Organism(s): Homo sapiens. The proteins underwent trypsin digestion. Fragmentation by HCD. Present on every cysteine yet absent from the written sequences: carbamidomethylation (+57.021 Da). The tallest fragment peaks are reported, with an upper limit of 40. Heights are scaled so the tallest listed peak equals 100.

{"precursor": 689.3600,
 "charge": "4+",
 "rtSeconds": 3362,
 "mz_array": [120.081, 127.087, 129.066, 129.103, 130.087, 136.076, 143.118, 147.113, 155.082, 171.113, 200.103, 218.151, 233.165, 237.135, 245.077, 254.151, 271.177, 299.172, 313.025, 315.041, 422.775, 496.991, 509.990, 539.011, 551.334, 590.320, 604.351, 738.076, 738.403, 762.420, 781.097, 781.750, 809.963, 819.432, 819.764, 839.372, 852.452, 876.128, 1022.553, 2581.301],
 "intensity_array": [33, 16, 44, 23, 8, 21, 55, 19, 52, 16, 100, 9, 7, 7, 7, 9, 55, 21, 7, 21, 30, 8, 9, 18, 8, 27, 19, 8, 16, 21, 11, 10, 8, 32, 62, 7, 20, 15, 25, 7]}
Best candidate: GAAVDEYFRQPVVDTFDIRILMAK [fairly high]
Mass error: -3.7 ppm
Explained intensity: 67%
Bonds covered: 8 of 23
Taxon: Homo sapiens
Observed mass: 2753.411 Da
Ions assigned: 147.113 is y1+ | 218.151 is y2+ | 422.775 is y7++ | 604.351 is y10++ | 738.076 is y18+++ | 819.432 is y20+++ | 852.452 is y21+++ | 876.128 is y22+++ | 129.066 is b2+ | 200.103 is b3+ | 299.172 is b4+ | 129.103 is y1-H2O+ | 130.087 is y1-NH3+ | 271.177 is a4+ | 143.118 is internal-AV-CO | 171.113 is internal-AV | 245.077 is internal-DE | 120.081 is imm(F) | 136.076 is imm(Y) | 819.764 is y20+++ 13C